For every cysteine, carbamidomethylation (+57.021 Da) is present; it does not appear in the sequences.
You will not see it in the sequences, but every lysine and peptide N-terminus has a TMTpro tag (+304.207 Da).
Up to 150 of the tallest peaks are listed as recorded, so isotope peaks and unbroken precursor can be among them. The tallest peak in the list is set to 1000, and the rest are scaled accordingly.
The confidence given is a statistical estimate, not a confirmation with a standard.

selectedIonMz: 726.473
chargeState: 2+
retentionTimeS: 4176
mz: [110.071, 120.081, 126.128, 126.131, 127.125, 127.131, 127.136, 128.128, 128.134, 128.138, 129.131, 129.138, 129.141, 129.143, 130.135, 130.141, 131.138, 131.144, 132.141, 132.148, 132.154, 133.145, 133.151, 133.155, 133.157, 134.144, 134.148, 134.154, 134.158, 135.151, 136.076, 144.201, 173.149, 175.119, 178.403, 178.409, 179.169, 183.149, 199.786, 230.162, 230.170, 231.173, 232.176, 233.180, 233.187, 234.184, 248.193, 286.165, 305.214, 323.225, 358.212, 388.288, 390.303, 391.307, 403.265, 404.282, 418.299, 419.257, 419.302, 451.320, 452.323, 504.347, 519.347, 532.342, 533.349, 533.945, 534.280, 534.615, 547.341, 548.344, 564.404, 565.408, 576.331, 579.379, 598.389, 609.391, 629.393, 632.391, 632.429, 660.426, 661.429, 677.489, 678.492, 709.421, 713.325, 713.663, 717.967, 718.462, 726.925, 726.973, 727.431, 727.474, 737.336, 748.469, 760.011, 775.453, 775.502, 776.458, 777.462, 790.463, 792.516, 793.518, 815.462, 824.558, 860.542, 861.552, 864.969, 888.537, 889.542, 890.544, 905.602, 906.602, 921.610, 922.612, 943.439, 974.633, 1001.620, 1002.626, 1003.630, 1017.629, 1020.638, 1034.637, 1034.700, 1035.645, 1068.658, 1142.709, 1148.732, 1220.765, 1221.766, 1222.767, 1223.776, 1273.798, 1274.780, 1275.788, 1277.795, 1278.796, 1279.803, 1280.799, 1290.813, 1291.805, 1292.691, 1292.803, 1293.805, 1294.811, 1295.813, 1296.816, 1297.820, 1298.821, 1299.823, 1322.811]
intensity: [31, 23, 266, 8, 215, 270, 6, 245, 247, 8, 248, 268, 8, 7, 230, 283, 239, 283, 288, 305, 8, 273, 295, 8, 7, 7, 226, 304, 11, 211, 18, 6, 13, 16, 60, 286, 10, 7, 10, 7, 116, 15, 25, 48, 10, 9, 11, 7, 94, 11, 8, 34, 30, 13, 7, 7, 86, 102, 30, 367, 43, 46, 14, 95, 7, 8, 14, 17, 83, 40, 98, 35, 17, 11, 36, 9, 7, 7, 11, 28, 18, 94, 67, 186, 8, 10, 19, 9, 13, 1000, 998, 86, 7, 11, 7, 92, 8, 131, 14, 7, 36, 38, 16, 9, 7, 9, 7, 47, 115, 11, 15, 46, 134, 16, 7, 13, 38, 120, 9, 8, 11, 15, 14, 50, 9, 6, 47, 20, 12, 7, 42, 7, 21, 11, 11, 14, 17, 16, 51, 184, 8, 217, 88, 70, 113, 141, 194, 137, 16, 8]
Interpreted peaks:
ion	m/z
y1	451.320
y2	564.404
y3	677.489
y4	792.516
y5	905.602
y6	1034.637
b1	418.299
b2	547.341
b3	660.426
b4	775.453
b5	888.537
b6	1001.620
a1	390.303
a2	519.347
a3	632.429
a5	860.542
cleaved tag	305.214
reporter ion	126.128
reporter ion	126.131
reporter ion	127.125
reporter ion	127.131
reporter ion	127.136
reporter ion	128.128
reporter ion	128.134
reporter ion	128.138
reporter ion	129.131
reporter ion	129.138
reporter ion	129.141
reporter ion	129.143
reporter ion	130.135
reporter ion	130.141
reporter ion	131.138
reporter ion	131.144
reporter ion	132.141
reporter ion	132.148
reporter ion	132.154
reporter ion	133.145
reporter ion	133.151
reporter ion	133.155
reporter ion	133.157
reporter ion	134.144
reporter ion	134.148
reporter ion	134.154
reporter ion	134.158
reporter ion	135.151
a1 M+1	391.307
b1 M+1	419.302
y1 M+1	452.323
b2 M+1	548.344
y2 M+1	565.408
b3 M+1	661.429
y3 M+1	678.492
Assignment: LEIDLLK
Est. probability: 99%
Other possibilities: -
Modified residues: only the fixed ones; Chemical formula: C55[13C]14H120N10[15N]4O18; Theoretical neutral mass: 1450.9256 Da; Share of listed intensity explained: 52%; Backbone bonds with an ion: 6 of 6; Order not fixed by the main ion series: none

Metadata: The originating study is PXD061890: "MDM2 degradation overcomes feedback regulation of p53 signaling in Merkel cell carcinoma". The sample material stems from Homo sapiens. Digestion: trypsin. Tandem mass spectra were obtained on Orbitrap Fusion Lumos by means of HCD fragmentation.